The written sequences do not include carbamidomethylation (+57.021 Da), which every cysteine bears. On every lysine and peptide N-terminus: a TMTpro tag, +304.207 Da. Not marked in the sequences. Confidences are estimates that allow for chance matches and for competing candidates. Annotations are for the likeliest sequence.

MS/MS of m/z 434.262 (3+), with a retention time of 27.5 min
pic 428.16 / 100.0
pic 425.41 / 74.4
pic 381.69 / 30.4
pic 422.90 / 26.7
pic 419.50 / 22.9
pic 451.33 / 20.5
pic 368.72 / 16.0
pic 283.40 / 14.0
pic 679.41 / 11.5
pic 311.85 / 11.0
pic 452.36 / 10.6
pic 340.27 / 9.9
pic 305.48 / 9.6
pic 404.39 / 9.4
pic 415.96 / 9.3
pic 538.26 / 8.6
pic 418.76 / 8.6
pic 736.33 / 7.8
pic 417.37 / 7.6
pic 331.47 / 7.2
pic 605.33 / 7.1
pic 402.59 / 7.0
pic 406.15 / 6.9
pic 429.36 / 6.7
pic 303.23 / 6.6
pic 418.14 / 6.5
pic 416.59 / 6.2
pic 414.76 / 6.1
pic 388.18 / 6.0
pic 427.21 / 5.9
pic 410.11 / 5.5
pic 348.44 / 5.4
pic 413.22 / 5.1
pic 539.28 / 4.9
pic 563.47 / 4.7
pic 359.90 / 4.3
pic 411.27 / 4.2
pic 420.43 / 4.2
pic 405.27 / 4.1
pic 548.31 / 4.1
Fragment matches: 451.33 -> y1 | 283.40 -> y2 2+ | 311.85 -> y3 2+ | 679.41 -> b4 | 340.27 -> b4 2+ | 736.33 -> b5 | 425.41 -> b6 2+ | 605.33 -> y3-NH3 | 538.26 -> a3 | 368.72 -> b5 2+ or y4 2+ | 428.16 -> parent-H2O 3+
Candidate sequences:
  SSSLGNK, probability 0.99
Mods: only the fixed ones | Intensity explained: 53% | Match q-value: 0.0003 | Measured neutral mass: 1299.764 Da | Stretches of unproven order: S1-L4

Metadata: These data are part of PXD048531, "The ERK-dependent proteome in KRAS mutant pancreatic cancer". Organism(s): Homo sapiens. Sample conditions: material: cultured cells; health: pancreatic ductal adenocarcinoma (KRAS mutant); extract: total peptides (global proteome); multiplexed conditions: SCH772984 1 uM vs vehicle (DMSO), 1 h and 24 h; fraction: 8. The enzyme used for digestion was trypsin. Instrument used: Orbitrap Fusion Lumos. Fragmentation used: CID. MS2 resolution: low (0.5 m/z tolerance).